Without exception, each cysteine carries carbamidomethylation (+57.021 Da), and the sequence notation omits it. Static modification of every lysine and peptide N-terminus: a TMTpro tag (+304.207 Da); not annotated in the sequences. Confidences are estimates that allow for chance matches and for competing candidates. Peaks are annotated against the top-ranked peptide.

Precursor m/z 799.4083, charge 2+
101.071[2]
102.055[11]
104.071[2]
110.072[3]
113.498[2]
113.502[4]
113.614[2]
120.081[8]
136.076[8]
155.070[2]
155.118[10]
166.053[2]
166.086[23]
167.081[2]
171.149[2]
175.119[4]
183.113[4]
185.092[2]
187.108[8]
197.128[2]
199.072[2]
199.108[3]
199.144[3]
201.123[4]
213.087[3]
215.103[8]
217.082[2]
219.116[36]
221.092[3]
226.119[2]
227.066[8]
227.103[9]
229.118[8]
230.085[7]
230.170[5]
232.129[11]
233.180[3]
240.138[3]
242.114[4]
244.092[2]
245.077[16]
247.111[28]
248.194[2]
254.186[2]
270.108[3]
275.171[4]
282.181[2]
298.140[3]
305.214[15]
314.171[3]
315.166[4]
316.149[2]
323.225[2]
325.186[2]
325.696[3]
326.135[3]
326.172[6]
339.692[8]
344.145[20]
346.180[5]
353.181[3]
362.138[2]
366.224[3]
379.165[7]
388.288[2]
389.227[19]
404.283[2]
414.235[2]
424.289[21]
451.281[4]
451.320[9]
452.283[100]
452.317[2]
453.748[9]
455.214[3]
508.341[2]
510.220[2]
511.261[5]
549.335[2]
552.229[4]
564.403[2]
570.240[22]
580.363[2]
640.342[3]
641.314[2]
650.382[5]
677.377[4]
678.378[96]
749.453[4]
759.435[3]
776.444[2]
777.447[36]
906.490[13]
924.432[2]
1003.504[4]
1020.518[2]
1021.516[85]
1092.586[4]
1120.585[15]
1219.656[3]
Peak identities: imm(E) (102.055) | imm(F) (120.081) | int(VV-28) (171.149) | int(PE-28) (199.108) | int(VV) (199.144) | int(EV-28) (201.123) | y2-17 (215.103) | int(ED-28) (217.082) | int(VM(ox)-28) (219.116) | int(ED-18) (227.066) | int(PE) (227.103) | int(EV) (229.118) | y2 (232.129) | int(ED) (245.077) | int(VM(ox)) (247.111) | whole tag (305.214) | int(DVV) (314.171) | y3-64 (315.166) | int(VED-18) (326.135) | int(PEV) (326.172) | int(VED) (344.145) | int(VVM(ox)) (346.180) | y3-17 (362.138) | y3 (379.165) | y4-64 (414.235) | a1 (424.289) | b1 (452.283) | int(PEVE) (455.214) | b2 (549.335) | int(PEVED) (570.240) | a3 (650.382) | b3 (678.378) | a4 (749.453) | b4-18 (759.435) | b4 (777.447) | b5 (906.490) | b6-18 (1003.504) | b6 (1021.516) | a7 (1092.586) | b7 (1120.585) | b8 (1219.656)
Candidate sequences:
#1 FPEVEDVVM(ox)VN: high, 99%
Elemental formula: C65[13C]7H113N13[15N]2O23S
Monoisotopic mass: 1596.8030 Da
Precursor mass error: -0.6 ppm
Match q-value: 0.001
From protein: Eukaryotic translation initiation factor 2 subunit 1 (EIF2S1, P05198)
Position in protein: 13-23
Observed mass: 1596.802 Da
Order taken from the database: V10-N11

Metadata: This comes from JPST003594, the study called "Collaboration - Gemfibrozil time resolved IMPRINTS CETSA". Source organism: Homo sapiens. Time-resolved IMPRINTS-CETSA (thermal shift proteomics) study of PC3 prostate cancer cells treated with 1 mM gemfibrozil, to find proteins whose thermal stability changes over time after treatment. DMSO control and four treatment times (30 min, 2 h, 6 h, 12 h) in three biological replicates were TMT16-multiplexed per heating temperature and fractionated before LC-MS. Recorded for this sample: strain: PC3; fraction: 5. The protease used was trypsin. Spectra were acquired by HCD fragmentation; the instrument was Q Exactive.